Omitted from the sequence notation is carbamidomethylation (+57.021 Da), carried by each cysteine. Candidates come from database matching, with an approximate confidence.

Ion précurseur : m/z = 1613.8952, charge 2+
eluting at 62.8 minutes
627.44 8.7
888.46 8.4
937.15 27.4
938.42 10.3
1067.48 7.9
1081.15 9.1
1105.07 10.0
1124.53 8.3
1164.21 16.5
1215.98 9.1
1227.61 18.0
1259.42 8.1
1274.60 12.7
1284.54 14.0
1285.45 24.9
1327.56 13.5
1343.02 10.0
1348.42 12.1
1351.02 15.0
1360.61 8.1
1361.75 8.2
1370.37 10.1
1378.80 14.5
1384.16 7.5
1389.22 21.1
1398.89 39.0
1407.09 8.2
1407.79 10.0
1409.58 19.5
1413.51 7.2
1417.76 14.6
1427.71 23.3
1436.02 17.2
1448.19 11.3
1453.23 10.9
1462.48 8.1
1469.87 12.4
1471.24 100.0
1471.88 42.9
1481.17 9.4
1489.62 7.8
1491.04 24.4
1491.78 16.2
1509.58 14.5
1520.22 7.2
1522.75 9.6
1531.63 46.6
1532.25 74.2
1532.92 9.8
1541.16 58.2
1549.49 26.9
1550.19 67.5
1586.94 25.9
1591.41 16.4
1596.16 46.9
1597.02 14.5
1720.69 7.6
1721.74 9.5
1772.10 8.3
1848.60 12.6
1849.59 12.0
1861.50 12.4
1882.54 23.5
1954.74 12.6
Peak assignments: 1471.24 y28^2, 1541.16 b30^2, 1351.02 y26^2, 1378.80 y12, 1721.74 b18 13C, 1124.53 b11, 1067.48 b10, 1720.69 b18
Candidate peptides:
1) IGDLQAFQGHGAGNLAGLKGRLDYLSSLKVK: 0.90
Modified residues: none
Precursor mass error: +4.2 ppm
Backbone bonds with an ion: 7 of 30
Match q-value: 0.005
Species: Homo sapiens
Observed mass: 3225.776 Da
Residues whose order the peaks leave open: I1-D3, L4-Q5, A6-H10, A12-L18, G20-V30

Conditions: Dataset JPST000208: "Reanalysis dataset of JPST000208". Sample from Homo sapiens. The sample: material: cultured cells; health: colorectal cancer; mixed cell lines: SW480 (non-metastatic) and SW620 (metastatic). The peptides come from proteins digested with trypsin. The data come from LTQ Orbitrap Velos. The fragment scans are low resolution (about ±0.5 m/z).